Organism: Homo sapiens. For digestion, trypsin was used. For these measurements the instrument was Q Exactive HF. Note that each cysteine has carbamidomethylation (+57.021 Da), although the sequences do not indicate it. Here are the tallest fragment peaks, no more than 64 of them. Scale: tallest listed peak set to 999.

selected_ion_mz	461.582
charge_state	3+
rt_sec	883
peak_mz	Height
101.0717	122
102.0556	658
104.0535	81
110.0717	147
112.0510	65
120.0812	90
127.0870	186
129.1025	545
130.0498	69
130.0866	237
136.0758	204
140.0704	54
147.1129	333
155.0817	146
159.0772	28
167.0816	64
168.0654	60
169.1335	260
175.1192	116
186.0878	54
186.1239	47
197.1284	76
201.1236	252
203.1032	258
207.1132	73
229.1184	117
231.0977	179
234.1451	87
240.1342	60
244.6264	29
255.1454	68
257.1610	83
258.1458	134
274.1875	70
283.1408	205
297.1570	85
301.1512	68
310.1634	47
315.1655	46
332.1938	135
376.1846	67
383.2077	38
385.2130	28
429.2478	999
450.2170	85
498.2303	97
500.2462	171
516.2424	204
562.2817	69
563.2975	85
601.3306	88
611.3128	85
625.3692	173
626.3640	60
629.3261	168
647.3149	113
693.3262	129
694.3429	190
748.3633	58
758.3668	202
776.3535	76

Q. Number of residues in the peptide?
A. Peptide length = 13 residues.

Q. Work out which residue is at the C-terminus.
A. Lysine, symbol K.

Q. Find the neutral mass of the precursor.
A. In daltons, 1381.724, from (m/z − 1.00728) × 3.

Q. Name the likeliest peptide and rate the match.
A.
#1 KGQDSIEPVPGQK 99%

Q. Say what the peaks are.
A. imm(Q) at 101.0717; imm(E) at 102.0556; y1-H2O at 129.1025; y1-NH3 at 130.0866; y1 at 147.1129; b2 at 186.1239; y2-H2O at 257.1610; y2-NH3 at 258.1458; PGQ internal at 283.1408; b3-NH3 at 297.1570; b6++ at 315.1655; y3 at 332.1938; y4 at 429.2478; b5-H2O at 498.2303; b5 at 516.2424; a6 at 601.3306; b6-H2O at 611.3128; y6 at 625.3692; b6 at 629.3261; b7 at 758.3668

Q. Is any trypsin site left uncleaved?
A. missed=1; after K1.

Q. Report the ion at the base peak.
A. At m/z 429.2478: y4, corresponding to the last 4 residues (PGQK), charge 1+.

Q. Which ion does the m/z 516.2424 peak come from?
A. mz=516.2424; ion=b5; description=the first 5 residues (KGQDS), charge 1+